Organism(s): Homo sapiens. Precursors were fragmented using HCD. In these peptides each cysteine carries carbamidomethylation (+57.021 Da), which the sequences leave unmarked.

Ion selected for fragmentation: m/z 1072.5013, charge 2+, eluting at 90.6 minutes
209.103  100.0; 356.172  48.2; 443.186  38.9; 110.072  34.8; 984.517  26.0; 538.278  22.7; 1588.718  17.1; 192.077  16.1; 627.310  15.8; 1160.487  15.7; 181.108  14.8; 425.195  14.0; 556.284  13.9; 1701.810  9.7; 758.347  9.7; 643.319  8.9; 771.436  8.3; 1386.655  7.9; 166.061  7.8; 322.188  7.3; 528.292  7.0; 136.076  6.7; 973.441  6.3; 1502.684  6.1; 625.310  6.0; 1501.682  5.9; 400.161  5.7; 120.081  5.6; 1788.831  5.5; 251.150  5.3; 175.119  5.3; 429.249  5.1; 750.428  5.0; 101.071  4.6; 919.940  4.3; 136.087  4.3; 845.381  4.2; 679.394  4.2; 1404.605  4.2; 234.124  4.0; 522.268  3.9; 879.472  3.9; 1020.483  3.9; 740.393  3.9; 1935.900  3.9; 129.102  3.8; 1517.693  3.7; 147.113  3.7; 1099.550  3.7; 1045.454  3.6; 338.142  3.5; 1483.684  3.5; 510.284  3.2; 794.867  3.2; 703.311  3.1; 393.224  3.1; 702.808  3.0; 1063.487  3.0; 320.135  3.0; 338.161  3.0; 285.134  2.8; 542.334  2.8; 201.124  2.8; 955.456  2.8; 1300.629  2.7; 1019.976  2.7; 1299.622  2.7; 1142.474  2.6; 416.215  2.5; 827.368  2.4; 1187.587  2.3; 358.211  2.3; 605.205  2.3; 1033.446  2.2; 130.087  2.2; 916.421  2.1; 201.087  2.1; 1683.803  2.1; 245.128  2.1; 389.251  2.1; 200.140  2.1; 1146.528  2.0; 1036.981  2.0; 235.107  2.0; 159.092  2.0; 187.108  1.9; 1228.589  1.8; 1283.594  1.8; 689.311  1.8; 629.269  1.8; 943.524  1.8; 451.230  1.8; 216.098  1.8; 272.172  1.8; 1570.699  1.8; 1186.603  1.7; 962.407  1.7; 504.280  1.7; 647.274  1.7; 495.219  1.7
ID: AHFSISN[Deamidated]SAEDPFIAIHAES
P(correct): 99%
Chemical formula: C95H138N24O33
Calculated mass: 2142.9858 Da
Intensity explained: 80%
Bonds covered: 18 of 19
Measured neutral mass: 2142.988 Da
Peaks accounted for: 209.103 b2, 356.172 b3, 443.186 y4, 110.072 imm H, 984.517 y9, 538.278 b5-H2O, 1588.718 b15, 627.310 y6, 1160.487 b11, 181.108 a2, 425.195 b4-H2O, 556.284 b5, 1701.810 b16, 758.347 b7, 643.319 b6, 1386.655 y13, 322.188 int AIH, 528.292 a5, 1502.684 y14 M+1, 625.310 b6-H2O, 1501.682 y14, 120.081 imm F, 1788.831 y17, 251.150 int IH, 429.249 int PFIA, 919.940 b17 2+, 845.381 b8, 679.394 int PFIAIH, 1404.605 b13, 1020.483 b19 2+ M+1, 740.393 y7, 1935.900 y18, 1517.693 b14, 1099.550 y10, 1045.454 b10, 1483.684 y14-H2O, 794.867 b15 2+, 703.311 b13 2+ M+1, 393.224 int AIHA, 702.808 b13 2+, 1063.487 prec-H2O 2+, 338.161 b3-H2O, 285.134 int HF, 542.334 int PFIAI, 201.124 int SI, 955.456 b18 2+, 1300.629 y12 M+1, 1019.976 b19 2+, 1299.622 y12, 1142.474 b11-H2O, 827.368 b8-H2O, 358.211 int PFI, 916.421 b9, 201.087 int AE, 1683.803 b16-H2O, 245.128 int PF, 1036.981 y19 2+, 235.107 int FS, 1228.589 y11, 629.269 b12 2+, 451.230 int IHAE